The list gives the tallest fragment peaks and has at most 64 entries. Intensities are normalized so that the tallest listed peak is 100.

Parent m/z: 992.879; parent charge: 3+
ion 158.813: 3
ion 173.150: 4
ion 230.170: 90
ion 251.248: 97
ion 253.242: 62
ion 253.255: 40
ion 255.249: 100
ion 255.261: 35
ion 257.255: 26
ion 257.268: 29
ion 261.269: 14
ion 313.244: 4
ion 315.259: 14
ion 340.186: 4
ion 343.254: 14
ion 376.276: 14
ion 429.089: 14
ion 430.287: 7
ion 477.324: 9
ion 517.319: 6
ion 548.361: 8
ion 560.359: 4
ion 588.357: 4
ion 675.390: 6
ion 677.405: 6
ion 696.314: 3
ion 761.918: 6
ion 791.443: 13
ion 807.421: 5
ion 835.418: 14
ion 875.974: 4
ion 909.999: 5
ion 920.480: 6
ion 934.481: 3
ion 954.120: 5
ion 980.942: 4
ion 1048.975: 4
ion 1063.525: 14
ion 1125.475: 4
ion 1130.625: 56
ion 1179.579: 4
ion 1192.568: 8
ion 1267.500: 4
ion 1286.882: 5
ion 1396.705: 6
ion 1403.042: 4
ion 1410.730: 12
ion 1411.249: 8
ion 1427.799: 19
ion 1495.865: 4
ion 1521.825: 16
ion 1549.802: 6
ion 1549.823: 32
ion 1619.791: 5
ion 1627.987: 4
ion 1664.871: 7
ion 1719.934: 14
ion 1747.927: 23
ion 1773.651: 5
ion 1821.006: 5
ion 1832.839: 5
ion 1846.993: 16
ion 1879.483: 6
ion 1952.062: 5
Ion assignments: 376.276 is y1 | 477.324 is y2 | 548.361 is y3 | 677.405 is y4 | 791.443 is y5 | 920.480 is y6 | 1130.625 is y8 | 1427.799 is y11 | 343.254 is b1 | 430.287 is b2 | 517.319 is b3 | 588.357 is b4 | 675.390 is b5 | 835.418 is b6 | 934.481 is b7 | 1063.525 is b8 | 1192.568 is b9 | 1549.823 is b10 | 1747.927 is b12 | 1846.993 is b13 | 315.259 is a1 | 560.359 is a4 | 807.421 is a6 | 1719.934 is a12 | 340.186 is int PLE | 230.170 is tag ion
Peptide: (tmt)-LSSASC(cam)VEEK(tmt)PTVPLENEATK(tmt)
Confidence: 0.99
PTMs: a TMT 6/10/11-plex tag on the N-terminus, carbamidomethylation on C6, a TMT 6/10/11-plex tag on K10 and a TMT 6/10/11-plex tag on K21
Elemental formula: C120[13C]12H221N28[15N]3O43S
Calculated monoisotopic mass: 2975.6094 Da
Intensity explained: 42%
Bond coverage: 18 of 20
Source protein: Starch-binding domain-containing protein 1 (A0A3Q2DRS7)
Residues: 29-49
Residues the ladder does not order: P11-T12, P14-L15

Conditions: Origin (species): Cyprinodon variegatus. Sample conditions: run type: fraction series; material: liver; sex: male; TMT mix: 5 ethinyl estradiol 100 ng/L pools and 5 solvent control (DMSO) pools; time: 7 days exposure. Proteins were cut into peptides with trypsin. The instrument was LTQ Orbitrap Elite.